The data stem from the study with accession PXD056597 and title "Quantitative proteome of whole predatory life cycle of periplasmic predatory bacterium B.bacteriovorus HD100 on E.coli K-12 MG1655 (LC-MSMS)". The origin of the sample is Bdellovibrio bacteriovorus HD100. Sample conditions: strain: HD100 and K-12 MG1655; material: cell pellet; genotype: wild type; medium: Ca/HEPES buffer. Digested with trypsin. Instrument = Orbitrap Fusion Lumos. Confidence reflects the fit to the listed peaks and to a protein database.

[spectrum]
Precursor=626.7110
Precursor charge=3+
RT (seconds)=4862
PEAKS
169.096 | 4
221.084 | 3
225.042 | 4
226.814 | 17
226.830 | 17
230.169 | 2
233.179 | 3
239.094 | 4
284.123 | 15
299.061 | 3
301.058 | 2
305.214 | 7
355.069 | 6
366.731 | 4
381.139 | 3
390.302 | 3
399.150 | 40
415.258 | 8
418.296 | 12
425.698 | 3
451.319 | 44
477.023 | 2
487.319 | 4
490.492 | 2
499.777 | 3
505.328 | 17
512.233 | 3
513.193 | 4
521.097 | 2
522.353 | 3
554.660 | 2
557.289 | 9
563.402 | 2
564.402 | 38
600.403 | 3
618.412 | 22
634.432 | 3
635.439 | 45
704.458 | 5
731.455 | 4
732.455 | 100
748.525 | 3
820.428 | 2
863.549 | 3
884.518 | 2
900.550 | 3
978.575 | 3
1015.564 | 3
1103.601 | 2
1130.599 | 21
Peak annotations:
169.096	int PA
284.123	int PAD
305.214	cleaved tag
390.302	a1+
399.150	int PADD
418.296	b1+
451.319	y1+
487.319	b2-H2O+
505.328	b2+
512.233	int PADDI
564.402	y2+
600.403	b3-H2O+
618.412	b3+
635.439	y3+
704.458	a4+
732.455	b4+
748.525	y4+
863.549	y5+
900.550	b6+
978.575	y6+
1015.564	b7+
1130.599	b8+
Putative IDs:
  [TMTpro]-LSINPADDIALK[TMTpro]	99%
Modifications: a TMTpro tag on the N-terminus and a TMTpro tag on K12 | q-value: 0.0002 | From protein: DNA 3'-5' helicase (pcrA, Q6MI36) | Residues: 404-415 | Taxon: Bdellovibrio bacteriovorus | Precursor neutral mass: 1877.111 Da | Order not fixed by the main ion series: P5-A6